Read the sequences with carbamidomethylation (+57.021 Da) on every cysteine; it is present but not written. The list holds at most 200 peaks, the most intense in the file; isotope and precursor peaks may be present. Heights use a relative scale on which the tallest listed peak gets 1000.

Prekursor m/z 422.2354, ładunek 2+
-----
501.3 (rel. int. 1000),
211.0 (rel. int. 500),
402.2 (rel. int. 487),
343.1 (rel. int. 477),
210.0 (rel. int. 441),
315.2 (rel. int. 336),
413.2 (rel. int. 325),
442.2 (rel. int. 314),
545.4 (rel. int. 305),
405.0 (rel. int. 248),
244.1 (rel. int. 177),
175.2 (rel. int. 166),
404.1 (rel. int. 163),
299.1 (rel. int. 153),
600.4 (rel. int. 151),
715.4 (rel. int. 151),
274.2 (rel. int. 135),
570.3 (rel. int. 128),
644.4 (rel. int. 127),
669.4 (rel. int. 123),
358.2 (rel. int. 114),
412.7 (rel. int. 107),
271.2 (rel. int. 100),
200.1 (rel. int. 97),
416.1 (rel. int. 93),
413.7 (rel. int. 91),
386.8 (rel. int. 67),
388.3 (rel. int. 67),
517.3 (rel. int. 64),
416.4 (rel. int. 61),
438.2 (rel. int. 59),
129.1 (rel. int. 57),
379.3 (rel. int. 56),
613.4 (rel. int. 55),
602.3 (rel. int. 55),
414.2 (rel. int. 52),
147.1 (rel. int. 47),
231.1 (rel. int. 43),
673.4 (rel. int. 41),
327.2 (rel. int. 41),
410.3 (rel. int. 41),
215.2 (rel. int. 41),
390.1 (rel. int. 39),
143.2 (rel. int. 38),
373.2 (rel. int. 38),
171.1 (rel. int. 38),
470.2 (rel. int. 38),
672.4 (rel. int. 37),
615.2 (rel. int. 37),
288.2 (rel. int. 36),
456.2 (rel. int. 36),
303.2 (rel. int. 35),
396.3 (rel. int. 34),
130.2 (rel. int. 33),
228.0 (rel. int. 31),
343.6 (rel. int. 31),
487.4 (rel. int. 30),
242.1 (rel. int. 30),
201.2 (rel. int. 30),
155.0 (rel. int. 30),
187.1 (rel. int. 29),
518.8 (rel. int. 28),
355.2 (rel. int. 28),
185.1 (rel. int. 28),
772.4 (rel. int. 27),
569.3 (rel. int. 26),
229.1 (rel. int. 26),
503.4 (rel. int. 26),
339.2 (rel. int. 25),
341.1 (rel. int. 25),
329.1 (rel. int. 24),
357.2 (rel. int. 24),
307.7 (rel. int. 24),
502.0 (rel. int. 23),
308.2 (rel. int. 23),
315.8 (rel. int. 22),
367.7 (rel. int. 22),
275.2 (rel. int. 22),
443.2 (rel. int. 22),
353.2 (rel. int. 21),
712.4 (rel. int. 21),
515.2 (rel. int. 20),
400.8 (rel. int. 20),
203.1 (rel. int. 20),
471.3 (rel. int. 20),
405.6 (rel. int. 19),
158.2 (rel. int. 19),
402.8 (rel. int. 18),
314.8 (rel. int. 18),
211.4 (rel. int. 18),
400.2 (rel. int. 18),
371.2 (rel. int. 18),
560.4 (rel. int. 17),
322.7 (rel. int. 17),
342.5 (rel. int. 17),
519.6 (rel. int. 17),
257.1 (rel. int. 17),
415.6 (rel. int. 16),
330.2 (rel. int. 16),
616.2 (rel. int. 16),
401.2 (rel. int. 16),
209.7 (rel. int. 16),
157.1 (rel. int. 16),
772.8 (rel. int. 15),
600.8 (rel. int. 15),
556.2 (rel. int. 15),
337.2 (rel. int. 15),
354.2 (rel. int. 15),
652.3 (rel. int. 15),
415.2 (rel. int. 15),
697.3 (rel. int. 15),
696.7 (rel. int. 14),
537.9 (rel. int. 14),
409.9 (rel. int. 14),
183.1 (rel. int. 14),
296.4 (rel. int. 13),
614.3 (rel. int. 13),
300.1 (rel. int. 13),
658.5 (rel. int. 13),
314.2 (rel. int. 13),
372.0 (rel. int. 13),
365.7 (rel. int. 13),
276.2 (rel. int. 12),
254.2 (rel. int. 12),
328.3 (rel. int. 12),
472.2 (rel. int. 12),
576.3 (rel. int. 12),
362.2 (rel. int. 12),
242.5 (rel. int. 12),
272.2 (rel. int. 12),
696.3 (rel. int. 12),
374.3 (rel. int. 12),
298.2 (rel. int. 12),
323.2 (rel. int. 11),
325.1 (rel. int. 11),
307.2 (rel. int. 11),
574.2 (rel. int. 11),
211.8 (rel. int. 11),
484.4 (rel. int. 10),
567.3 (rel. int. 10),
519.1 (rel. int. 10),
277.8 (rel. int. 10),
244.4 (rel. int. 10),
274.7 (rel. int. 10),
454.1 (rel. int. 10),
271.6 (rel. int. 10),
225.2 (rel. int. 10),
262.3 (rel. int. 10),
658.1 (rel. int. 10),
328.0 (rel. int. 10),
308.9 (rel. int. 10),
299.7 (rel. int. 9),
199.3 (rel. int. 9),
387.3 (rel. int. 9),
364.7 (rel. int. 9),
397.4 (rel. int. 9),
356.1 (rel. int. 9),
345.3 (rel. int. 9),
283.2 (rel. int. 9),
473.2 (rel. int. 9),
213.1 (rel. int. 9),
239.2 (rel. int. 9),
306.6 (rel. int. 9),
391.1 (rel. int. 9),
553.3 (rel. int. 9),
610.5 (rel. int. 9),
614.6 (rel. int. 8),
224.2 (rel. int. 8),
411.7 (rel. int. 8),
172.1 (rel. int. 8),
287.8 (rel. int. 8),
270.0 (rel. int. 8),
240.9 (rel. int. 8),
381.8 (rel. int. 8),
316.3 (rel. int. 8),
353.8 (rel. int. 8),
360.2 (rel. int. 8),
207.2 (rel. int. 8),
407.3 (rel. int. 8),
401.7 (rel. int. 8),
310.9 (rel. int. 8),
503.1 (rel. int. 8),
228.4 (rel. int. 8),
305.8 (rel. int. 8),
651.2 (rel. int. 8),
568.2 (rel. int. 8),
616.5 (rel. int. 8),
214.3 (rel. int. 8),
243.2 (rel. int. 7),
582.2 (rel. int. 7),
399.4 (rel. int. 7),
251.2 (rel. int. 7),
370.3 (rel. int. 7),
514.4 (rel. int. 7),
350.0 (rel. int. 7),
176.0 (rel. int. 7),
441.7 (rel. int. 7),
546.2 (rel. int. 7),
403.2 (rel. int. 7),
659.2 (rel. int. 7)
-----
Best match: AGDVVQVR (prob. 99%)
Mass error: -5.6 ppm; Intensity explained: 39%; Bonds covered: 7 of 7; Source protein: RNA helicase (AB1Y20_002376, A0AB34JBI8); Location: 298-305; Organism: Prymnesium parvum; Stretches of unproven order: none
Fragment matches:
b2 129.1
y1 175.2
b3 244.1
y2 274.2
b4 343.1
y6²⁺ 358.2
y3 402.2
precursor-H2O²⁺ 413.2
b5 442.2
b5+i 443.2
y4 501.3
b6 570.3
y5 600.4
b7 669.4
y6 715.4
y7 772.4

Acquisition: Sample: Prymnesium parvum. The sample: strain: 12B1; material: lyophilized cell pellet; extract: tryptic peptides (urea/SDS lysate). Protease for the digest: trypsin. Acquired on Orbitrap Fusion with CID. MS2 resolution: low (0.5 m/z tolerance).